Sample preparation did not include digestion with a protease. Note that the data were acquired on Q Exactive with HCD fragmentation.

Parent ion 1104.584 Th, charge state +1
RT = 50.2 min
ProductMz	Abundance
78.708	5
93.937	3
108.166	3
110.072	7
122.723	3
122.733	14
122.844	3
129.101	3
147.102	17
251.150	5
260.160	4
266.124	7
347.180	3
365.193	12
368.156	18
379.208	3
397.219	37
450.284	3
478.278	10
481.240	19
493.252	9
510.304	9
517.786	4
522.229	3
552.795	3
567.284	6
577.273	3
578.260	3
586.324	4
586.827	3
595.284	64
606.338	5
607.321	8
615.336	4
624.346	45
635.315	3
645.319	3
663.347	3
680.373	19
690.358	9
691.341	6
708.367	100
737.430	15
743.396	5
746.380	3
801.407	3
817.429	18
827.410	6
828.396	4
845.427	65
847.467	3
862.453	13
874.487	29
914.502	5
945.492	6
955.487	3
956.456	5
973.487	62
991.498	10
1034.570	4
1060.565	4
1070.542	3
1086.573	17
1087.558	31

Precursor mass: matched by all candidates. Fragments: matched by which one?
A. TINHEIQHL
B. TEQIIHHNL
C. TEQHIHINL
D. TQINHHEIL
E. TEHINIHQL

Candidate E: TEHINIHQL.

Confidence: 99%
Peak assignments: 260.16 y2, 397.22 y3, 510.30 y4, 624.35 y5, 737.43 y6, 874.49 y7, 368.16 b3, 481.24 b4, 595.28 b5, 708.37 b6, 845.43 b7, 973.49 b8, 379.21 y3-H2O, 607.32 y5-NH3, 577.27 b5-H2O, 578.26 b5-NH3, 690.36 b6-H2O, 691.34 b6-NH3, 827.41 b7-H2O, 828.40 b7-NH3, 956.46 b8-NH3, 680.37 a6, 817.43 a7, 945.49 a8, 1086.57 precursor-H2O, 1087.56 precursor-NH3, 251.15 int HI, 266.12 int HQ, 365.19 int HIN, 478.28 int HINI, 493.25 int NIHQ, 110.07 Imm-H